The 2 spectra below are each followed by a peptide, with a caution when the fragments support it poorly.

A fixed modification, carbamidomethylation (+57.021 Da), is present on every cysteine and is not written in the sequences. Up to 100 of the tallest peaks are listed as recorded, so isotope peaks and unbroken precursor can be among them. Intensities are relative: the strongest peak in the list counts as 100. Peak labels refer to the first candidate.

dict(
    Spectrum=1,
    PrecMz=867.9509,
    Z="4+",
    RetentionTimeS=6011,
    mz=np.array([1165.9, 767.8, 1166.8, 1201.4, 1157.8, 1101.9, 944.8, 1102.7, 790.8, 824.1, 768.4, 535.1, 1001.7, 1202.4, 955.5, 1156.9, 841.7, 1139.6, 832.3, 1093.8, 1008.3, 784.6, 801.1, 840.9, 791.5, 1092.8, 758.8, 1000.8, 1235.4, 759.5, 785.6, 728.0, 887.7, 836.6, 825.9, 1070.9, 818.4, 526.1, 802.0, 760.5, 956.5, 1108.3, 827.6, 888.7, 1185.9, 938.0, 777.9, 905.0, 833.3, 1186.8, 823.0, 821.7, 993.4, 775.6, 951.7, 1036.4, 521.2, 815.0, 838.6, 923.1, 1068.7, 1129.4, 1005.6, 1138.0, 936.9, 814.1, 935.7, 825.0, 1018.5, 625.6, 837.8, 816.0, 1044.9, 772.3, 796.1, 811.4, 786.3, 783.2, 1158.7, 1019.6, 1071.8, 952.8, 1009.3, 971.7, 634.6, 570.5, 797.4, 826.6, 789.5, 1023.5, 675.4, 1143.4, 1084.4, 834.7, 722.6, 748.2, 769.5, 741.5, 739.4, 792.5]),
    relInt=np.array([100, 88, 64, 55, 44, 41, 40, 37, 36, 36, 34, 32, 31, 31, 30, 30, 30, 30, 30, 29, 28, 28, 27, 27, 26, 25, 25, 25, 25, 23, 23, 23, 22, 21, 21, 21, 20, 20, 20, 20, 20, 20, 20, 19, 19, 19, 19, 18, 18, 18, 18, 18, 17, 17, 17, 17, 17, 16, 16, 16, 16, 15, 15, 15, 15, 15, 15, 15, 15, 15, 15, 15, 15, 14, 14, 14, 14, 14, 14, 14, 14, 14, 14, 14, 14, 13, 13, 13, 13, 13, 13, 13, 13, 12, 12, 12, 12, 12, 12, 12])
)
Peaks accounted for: no assignments
Proposed sequence: no reliable match

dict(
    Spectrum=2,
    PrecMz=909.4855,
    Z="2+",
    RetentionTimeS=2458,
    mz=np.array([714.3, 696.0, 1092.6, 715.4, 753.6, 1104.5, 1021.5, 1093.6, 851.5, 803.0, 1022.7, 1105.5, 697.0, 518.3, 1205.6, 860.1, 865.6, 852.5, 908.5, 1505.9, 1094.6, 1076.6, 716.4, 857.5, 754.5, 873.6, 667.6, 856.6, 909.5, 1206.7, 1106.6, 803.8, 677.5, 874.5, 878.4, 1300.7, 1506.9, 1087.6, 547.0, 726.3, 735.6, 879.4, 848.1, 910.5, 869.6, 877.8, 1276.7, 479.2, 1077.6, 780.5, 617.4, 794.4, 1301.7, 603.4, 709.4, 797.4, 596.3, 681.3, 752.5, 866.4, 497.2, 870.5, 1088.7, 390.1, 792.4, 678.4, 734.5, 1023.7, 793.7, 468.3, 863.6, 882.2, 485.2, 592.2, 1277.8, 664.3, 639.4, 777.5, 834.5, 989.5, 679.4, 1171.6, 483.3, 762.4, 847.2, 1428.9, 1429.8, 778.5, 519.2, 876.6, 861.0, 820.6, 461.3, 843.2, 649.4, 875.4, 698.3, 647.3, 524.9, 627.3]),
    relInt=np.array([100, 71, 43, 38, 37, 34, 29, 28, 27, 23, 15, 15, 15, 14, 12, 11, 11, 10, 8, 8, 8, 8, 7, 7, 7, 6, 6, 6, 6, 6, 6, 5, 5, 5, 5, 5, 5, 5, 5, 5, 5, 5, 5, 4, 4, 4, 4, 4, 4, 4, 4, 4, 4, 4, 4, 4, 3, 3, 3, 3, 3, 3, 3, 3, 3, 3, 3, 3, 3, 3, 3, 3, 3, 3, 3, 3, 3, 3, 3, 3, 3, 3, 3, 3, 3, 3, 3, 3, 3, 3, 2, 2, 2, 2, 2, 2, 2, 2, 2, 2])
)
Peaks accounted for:
ion	m/z
y4	390.1
y5 +A	461.3
y6 +G	518.3
y7 +V	617.4
y8 +P	714.3
y9 +H	851.5
y11 +LG	1021.5
y12 +A	1092.6
y13 +I	1205.6
y14 +A	1276.7
y16^2 +GG	696.0
y17 +N(deam)	1505.9
y17^2	753.6
y18^2 +V	803.0
y19^2 +N	860.1
b5	485.2
b8 +GAI	726.3
b9 +A	797.4
b12 +LGH	1104.5
b14 +PV	1300.7
b16 +GA	1428.9
b5-17	468.3
b7-17	596.3
b8-17	709.4
b9-17	780.5
b12-17	1087.6
a12	1076.6
y6 13C	519.2
y8 13C	715.4
y9 13C	852.5
y11 13C	1022.7
b12-17 13C	1088.7
y12 13C	1093.6
b12 13C	1105.5
y13 13C	1206.7
y14 13C	1277.8
b14 13C	1301.7
b16 13C	1429.8
y17 13C	1506.9
Proposed sequence: VNVN(deam)GGAIALGHPVGASGAR [strong, 95%]
Order not fixed by the main ion series: L10-G11, S17-R20

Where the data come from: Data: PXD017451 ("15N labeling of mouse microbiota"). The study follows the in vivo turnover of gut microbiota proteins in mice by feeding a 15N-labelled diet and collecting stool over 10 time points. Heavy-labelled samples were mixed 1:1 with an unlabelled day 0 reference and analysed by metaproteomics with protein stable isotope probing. Experimental condition: organism: Mus musculus gut microbiota; material: stool; treatment: 15N-labelled diet; mixture: labelled sample plus unlabelled day 0 reference. Proteolysis: trypsin. Fragmentation by CID; spectra measured on LTQ Orbitrap Elite. MS2 resolution: low (0.5 m/z tolerance).